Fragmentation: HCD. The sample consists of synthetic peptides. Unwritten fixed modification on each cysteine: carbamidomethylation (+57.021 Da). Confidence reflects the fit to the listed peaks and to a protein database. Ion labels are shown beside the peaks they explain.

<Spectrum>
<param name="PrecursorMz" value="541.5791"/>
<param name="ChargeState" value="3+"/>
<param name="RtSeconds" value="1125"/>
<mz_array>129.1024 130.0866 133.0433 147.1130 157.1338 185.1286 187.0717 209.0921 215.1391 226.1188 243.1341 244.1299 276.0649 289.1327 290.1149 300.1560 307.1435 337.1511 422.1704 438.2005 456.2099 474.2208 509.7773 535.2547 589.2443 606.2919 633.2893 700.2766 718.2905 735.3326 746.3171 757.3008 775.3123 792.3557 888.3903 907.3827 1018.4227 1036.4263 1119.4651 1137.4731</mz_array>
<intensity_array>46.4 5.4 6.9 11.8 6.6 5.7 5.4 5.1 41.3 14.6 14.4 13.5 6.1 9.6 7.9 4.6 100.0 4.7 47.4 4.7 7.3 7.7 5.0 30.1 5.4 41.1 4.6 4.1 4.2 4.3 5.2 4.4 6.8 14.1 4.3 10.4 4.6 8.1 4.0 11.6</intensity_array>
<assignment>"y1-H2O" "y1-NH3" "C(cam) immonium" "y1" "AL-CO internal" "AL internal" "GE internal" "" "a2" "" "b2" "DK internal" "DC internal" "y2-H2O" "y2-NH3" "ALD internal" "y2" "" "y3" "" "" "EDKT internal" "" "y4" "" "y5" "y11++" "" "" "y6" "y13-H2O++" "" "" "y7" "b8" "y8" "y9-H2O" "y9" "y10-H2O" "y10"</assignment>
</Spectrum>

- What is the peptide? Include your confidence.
  1. LEDKTEDGEALDCK, very strong, 99%

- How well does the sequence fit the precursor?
  With a calculated m/z of 541.5787, the error comes to +0.8 ppm.

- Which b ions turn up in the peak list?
  b2 and b8.

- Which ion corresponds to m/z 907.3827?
  m/z 907.3827 is y8: the last 8 residues (DGEALDCK), charge 1+.

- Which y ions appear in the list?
  y1, y2, y3, y4, y5, y6, y7, y8, y9, y10 and y11.